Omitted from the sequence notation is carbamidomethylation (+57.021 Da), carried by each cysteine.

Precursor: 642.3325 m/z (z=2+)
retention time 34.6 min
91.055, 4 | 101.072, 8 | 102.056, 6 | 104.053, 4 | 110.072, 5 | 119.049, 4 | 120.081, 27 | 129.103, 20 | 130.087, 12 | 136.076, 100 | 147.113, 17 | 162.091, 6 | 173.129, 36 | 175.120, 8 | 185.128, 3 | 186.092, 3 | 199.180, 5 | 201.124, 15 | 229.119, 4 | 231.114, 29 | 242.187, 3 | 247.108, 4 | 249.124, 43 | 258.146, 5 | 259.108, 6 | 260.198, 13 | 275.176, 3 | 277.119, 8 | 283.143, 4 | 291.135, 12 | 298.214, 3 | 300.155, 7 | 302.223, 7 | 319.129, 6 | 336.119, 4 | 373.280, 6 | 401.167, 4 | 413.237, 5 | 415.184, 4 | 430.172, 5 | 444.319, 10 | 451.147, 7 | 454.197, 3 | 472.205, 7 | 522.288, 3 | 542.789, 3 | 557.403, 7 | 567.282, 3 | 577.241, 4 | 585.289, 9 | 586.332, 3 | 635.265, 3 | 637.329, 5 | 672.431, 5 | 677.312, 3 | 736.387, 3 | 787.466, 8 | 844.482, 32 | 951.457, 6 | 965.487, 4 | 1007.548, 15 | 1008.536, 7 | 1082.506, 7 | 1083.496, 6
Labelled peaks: 147.11: y1 +K | 260.20: y2 +L | 373.28: y3 +L | 444.32: y4 +A | 557.40: y5 +I | 672.43: y6 +D | 787.47: y7 +D | 844.48: y8 +G | 1007.55: y9 +Y | 277.12: b2 +EF | 129.10: y1-H2O | 130.09: y1-NH3 | 242.19: y2-H2O | 259.11: b2-H2O | 102.06: a1 | 249.12: a2 | 185.13: internal IA | 201.12: internal DI-CO | 229.12: internal DI | 298.21: internal IAL | 300.16: internal DIA | 336.12: internal YGD | 401.17: internal GDDI | 415.18: internal DDIA | 451.15: internal YGDD | 120.08: imm F | 136.08: imm Y
Top hit: EFYGDDIALLK
Estimated probability: 99%
Mass error: +4.6 ppm; Share of listed intensity explained: 62%; Precursor neutral mass: 1282.650 Da; Residues the ladder does not order: E1-F2

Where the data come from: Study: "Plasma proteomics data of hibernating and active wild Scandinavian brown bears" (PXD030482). Sample species: Ursus arctos arctos. Sample conditions: material: blood plasma (EDTA); extract: 50K MWCO filter permeate. Enzymatic digestion was performed using trypsin. Acquisition details: instrument Q Exactive HF, fragmentation HCD.